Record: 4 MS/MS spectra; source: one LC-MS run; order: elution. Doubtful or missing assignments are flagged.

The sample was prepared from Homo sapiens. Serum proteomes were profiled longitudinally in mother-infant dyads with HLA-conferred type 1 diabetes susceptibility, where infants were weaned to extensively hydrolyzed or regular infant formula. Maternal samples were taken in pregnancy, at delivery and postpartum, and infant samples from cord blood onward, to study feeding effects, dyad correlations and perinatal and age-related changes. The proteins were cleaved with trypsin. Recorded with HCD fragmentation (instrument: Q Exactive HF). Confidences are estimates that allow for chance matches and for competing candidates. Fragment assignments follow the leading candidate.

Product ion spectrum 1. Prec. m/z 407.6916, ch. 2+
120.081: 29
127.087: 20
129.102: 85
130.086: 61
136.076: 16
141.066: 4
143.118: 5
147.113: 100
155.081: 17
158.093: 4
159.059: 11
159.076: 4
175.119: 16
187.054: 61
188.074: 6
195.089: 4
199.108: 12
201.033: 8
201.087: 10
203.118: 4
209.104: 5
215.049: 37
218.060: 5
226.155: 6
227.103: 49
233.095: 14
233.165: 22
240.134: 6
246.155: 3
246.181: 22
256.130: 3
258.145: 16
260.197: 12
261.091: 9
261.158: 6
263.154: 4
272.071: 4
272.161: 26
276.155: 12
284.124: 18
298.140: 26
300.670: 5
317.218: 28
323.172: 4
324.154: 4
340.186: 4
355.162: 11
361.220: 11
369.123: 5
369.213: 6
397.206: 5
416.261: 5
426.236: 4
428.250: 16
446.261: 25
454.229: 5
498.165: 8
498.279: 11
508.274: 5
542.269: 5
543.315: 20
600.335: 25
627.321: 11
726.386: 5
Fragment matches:
m/z 147.113: y1 +K
m/z 246.181: y2 +V
m/z 317.218: y3 +A
m/z 446.261: y4 +E
m/z 543.315: y5 +P
m/z 272.161: y5²⁺
m/z 600.335: y6 +G
m/z 300.670: y6²⁺
m/z 215.049: b2 +C(pyrocam)A
m/z 272.071: b3 +G
m/z 369.123: b4 +P
m/z 498.165: b5 +E
m/z 129.102: y1-H2O
m/z 130.086: y1-NH3
m/z 428.250: y4-H2O
m/z 263.154: y5-H2O²⁺
m/z 187.054: a2
m/z 127.087: internal GP-CO
m/z 155.081: internal GP
m/z 199.108: internal PE-CO
m/z 201.087: internal EA
m/z 227.103: internal PE
m/z 284.124: internal GPE
m/z 298.140: internal PEA
m/z 355.162: internal AGPE
m/z 397.206: internal PEAV
Putative peptide: C(pyrocam)AGPEAVK - fair

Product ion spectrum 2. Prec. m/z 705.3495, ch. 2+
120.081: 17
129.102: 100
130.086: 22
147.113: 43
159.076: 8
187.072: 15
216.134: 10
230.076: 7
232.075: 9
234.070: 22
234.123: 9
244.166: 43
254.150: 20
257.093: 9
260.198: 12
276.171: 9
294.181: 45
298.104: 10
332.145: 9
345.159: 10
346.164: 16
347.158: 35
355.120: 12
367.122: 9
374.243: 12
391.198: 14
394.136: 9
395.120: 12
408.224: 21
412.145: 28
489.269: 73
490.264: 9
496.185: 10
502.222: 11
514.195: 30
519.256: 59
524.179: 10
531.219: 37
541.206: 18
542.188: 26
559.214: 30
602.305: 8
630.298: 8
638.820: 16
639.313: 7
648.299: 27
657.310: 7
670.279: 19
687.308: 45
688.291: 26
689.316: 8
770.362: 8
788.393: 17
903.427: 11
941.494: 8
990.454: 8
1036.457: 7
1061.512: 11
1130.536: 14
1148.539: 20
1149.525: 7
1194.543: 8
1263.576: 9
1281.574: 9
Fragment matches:
m/z 147.113: y1 +K
m/z 260.198: y2 +L
m/z 374.243: y3 +N
m/z 489.269: y4 +D
m/z 1194.543: y10
m/z 1281.574: y11 +S
m/z 216.134: b2 +KS
m/z 602.305: b6
m/z 1036.457: b9 +TW(diox)D
m/z 1263.576: b11 +NL
m/z 129.102: y1-H2O
m/z 130.086: y1-NH3
m/z 689.316: y5-H2O
m/z 903.427: b8-H2O
Putative peptide: KSASDLTW(diox)DNLK - good

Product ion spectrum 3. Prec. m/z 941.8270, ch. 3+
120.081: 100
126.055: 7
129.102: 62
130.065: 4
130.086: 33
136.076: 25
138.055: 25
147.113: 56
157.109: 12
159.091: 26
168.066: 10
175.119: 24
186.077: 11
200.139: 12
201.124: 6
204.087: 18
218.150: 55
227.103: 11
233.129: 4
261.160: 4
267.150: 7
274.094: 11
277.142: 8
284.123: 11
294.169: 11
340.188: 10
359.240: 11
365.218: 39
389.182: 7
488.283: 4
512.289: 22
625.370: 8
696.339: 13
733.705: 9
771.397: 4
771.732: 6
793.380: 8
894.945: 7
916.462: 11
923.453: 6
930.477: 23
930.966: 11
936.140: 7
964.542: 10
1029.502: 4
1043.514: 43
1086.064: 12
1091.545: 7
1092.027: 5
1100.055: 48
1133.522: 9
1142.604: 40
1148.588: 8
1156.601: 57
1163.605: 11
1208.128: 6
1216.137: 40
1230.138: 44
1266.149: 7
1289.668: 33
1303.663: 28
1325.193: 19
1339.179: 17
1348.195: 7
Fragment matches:
m/z 147.113: y1 +K
m/z 218.150: y2 +A
m/z 365.218: y3 +F
m/z 512.289: y4 +F
m/z 625.370: y5 +L
m/z 964.542: y8 +PEL
m/z 894.945: b13²⁺
m/z 1043.514: b16²⁺ +APE
m/z 1100.055: b17²⁺ +L
m/z 1156.601: b18²⁺ +L
m/z 1230.138: b19²⁺ +F
m/z 1303.663: b20²⁺ +F
m/z 1339.179: b21²⁺ +A
m/z 129.102: y1-H2O
m/z 130.086: y1-NH3
m/z 200.139: y2-H2O
m/z 201.124: y2-NH3
m/z 1091.545: b17-NH3²⁺
m/z 227.103: internal PE
m/z 261.160: internal LF
m/z 294.169: internal RH
m/z 340.188: internal PEL
m/z 120.081: immonium F
m/z 136.076: immonium Y
Putative peptide: YLYEIARRHP(ox)YFYAPELLFFAK - speculative; alternatively YLYEIARRH(ox)PYFYAPELLFFAK - speculative

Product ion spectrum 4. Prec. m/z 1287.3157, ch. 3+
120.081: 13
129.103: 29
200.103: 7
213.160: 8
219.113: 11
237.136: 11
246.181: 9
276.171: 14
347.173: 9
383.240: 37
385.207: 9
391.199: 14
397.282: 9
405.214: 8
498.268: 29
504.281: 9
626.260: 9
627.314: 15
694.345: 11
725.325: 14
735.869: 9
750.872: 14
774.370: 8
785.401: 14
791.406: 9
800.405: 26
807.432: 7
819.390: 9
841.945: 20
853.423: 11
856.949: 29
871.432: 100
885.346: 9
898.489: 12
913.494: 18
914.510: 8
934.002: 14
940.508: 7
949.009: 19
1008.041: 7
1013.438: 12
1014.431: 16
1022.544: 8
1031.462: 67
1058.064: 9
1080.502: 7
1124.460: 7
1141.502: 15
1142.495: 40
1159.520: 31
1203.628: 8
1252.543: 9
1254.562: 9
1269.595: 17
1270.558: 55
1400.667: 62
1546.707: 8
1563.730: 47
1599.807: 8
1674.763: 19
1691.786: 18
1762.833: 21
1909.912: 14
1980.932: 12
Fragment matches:
m/z 246.181: y2 +VK
m/z 383.240: y3 +H
m/z 498.268: y4 +D
m/z 627.314: y5 +E
m/z 871.432: y7 +PF
m/z 1031.462: y8 +C(cam)
m/z 1159.520: y9 +Q
m/z 1400.667: y11 +LQ
m/z 1563.730: y12 +Y
m/z 1691.786: y13 +Q
m/z 1762.833: y14 +A
m/z 1980.932: y16 +AF
m/z 276.171: b2 +FK
m/z 391.199: b3 +D
m/z 504.281: b4 +L
m/z 819.390: b7 +GEE
m/z 1080.502: b9 +NF
m/z 940.508: b15²⁺
m/z 129.103: y1-H2O
m/z 853.423: y7-H2O
m/z 1014.431: y8-NH3
m/z 1141.502: y9-H2O
m/z 1142.495: y9-NH3
m/z 1270.558: y10-NH3
m/z 1546.707: y12-NH3
m/z 1674.763: y13-NH3
m/z 200.103: internal AQ
m/z 213.160: internal LV
m/z 219.113: internal AF
m/z 237.136: internal HV
m/z 347.173: internal FAQ
m/z 397.282: internal ALVL
m/z 405.214: internal QYL
m/z 626.260: internal PFEDH
m/z 725.325: internal PFEDHV
m/z 120.081: immonium F
Putative peptide: FKDLGEENFK(hex)ALVLIAFAQYLQQC(cam)PFEDHVK - good